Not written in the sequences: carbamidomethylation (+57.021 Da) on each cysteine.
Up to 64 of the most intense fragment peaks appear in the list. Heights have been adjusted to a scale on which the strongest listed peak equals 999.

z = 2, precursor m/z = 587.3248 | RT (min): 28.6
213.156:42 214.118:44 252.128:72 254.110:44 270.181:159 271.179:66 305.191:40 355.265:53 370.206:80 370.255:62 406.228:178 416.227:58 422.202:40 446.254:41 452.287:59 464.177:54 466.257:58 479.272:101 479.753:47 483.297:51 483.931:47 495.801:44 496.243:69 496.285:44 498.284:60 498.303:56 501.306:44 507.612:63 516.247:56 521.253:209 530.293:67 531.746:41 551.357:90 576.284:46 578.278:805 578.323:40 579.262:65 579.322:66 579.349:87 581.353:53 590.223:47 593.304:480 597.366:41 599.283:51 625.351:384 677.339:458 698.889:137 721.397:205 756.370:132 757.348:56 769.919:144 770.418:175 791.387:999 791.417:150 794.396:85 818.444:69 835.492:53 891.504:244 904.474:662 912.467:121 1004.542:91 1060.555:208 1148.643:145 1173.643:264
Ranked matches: {"LGVINVGDTTGK": "very strong"}
PTMs: none | Elemental formula: C50H88N14O18 | Protein match: 4-deoxy-L-threo-5-hexosulose-uronate ketol-isomerase (kduI, B8H5V5)
Explained peaks: [(791.387, "y8"), (578.278, "y6"), (904.474, "y9"), (677.339, "y7"), (1173.643, "prec"), (521.253, "y5"), (1060.555, "y11"), (406.228, "y4"), (270.181, "b3"), (579.349, "b6-NH3"), (214.118, "int. NV"), (578.323, "prec-H2O++")]

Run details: The sample was prepared from Caulobacter vibrioides NA1000. Experimental condition: strain: NA1000; medium: PYE. Digestion protease: trypsin. Analysis was carried out on timsTOF Pro.